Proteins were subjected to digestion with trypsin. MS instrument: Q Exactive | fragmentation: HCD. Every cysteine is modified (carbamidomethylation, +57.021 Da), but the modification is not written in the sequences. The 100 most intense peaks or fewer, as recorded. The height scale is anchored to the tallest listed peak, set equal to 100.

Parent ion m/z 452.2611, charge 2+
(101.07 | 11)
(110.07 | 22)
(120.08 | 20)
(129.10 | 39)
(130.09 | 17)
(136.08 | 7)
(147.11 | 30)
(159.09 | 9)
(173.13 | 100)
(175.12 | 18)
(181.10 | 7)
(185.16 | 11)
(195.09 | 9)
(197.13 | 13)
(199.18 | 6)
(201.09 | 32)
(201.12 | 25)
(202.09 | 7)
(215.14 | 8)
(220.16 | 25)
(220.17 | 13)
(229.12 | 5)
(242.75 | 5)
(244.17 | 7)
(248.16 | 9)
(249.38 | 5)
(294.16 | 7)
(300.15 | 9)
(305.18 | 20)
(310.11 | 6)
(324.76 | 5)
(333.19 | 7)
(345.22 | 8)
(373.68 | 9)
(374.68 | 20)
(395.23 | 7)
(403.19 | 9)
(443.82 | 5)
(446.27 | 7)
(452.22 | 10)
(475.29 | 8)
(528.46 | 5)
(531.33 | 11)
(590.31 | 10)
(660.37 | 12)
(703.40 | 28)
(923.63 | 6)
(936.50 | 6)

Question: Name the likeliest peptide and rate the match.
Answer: TVLDAVSAK
Posterior probability: 0.98
Not ruled out: none

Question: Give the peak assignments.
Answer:
y1-H2O+	129.10
y1-NH3+	130.09
y1+	147.11
a2+	173.13
b2+	201.12
internal-LDA	300.15
y3+	305.18
y5+	475.29
y6+	590.31
y7+	703.40

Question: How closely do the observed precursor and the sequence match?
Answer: Calc. m/z 452.2609, error +0.4 ppm.

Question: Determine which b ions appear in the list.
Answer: b2.

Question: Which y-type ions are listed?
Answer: y1, y3, y5, y6 and y7.